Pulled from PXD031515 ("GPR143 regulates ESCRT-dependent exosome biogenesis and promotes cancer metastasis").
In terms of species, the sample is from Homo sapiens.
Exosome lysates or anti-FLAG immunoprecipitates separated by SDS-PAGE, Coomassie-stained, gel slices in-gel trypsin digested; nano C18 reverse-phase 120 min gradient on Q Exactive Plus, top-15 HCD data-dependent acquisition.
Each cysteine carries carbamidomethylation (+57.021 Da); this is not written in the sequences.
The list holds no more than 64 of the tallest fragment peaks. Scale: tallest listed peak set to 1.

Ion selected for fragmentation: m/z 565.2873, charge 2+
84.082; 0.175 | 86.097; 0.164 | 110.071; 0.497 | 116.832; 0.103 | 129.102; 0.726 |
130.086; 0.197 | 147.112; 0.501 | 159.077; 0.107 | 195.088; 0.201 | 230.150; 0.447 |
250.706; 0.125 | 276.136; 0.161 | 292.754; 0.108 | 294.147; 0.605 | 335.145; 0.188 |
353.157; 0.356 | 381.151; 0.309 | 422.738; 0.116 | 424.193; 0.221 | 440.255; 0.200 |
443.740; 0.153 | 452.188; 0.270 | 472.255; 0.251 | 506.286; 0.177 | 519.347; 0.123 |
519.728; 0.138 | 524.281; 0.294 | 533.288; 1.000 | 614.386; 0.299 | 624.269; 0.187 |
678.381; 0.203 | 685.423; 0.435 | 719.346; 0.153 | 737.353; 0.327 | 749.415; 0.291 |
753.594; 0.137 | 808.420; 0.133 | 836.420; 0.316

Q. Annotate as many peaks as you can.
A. 147.112 = y1; 294.147 = y2; 506.286 = y4; 678.381 = y6; 749.415 = y7; 443.740 = y8 2+; 472.255 = y9 2+; 381.151 = b4; 452.188 = b5; 624.269 = b7; 737.353 = b8; 836.420 = b9; 129.102 = y1-H2O; 130.086 = y1-NH3; 230.150 = y2-CH4SO; 276.136 = y2-H2O; 614.386 = y6-CH4SO; 685.423 = y7-CH4SO; 440.255 = y9-CH4SO 2+; 719.346 = b8-H2O; 159.077 = a2; 353.157 = a4; 424.193 = a5; 808.420 = a9; 533.288 = p-CH4SO 2+; 195.088 = int. GH; 84.082 = imm K-NH3; 86.097 = imm L/I; 110.071 = imm H

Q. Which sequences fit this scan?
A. ADGHAATLVM(+15.99)K
Certainty: firm

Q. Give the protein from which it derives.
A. Conserved oligomeric Golgi complex subunit 7 (COG7, P83436), residues 33 to 43.